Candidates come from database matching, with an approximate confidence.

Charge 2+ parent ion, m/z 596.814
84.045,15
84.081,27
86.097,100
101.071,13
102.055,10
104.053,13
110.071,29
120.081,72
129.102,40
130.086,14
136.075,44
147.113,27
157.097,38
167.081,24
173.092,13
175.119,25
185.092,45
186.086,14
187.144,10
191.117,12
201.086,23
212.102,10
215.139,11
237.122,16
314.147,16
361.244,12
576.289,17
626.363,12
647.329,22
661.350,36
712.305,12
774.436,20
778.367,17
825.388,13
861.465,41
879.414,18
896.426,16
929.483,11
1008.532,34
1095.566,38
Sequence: PSFSLGNETLK
ID confidence: 0.99
Chemical formula: C53H85N13O18
Calculated mass: 1191.6136 Da
Bond coverage: 7 of 10
Protein match: Xaa-Pro dipeptidase (Pepd, Q11136)
Species: Mus musculus
Precursor neutral mass: 1191.613 Da
Order not fixed by the main ion series: G6-E8, T9-L10
Marked peaks:
ion	m/z
imm. L/I	86.097
imm. F	120.081
b2	185.092
y8	861.465
y1-H2O	129.102
y10	1095.566
a2	157.097
y6	661.350
y9	1008.532
imm. K-NH3	84.081
y1	147.113
b2-H2O	167.081
y7	774.436
b3-H2O	314.147
imm. E-H2O	84.045
y1-NH3	130.086
y3	361.244
internal TL	215.139
internal TL-CO	187.144
imm. E	102.055

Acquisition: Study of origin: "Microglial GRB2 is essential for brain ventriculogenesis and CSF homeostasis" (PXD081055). The biological source of the sample is Mus musculus. Conditions of this sample: material: whole brain; genotype: microglia-specific Grb2 knockout (Cx3cr1-Cre Grb2 fl/fl); health: hydrocephalus. Peptides were produced with trypsin as the protease. Spectra were recorded on Q Exactive Plus using HCD fragmentation.